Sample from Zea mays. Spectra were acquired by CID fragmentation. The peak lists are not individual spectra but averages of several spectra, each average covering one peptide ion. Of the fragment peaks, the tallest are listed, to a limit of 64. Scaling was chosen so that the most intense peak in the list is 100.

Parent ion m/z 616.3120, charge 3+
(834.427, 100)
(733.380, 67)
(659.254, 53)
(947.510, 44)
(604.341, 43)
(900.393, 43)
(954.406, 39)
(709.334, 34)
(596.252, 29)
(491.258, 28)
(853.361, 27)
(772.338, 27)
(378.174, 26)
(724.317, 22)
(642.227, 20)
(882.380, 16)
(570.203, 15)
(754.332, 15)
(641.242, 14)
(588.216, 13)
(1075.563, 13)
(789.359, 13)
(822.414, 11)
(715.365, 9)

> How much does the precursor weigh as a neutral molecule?
1845.914 Da, i.e. (m/z − 1.00728) × 3.

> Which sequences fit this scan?
AGSEDQALQITELIC(cam)AK
Confidence: high, 99%

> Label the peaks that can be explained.
y3 +C(cam)AK	378.174
y4 +I	491.258
y5 +L	604.341
y6 +E	733.380
y7 +T	834.427
y8 +I	947.510
y9 +Q	1075.563
b6	588.216
b7 +A	659.254
b8 +L	772.338
b9 +Q	900.393
y6-H2O	715.365
b6-H2O	570.203
b7-H2O	641.242
b7-NH3	642.227
b8-H2O	754.332
b9-H2O	882.380

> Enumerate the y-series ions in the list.
y3, y4, y5, y6, y7, y8 and y9.

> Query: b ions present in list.
b6, b7, b8 and b9.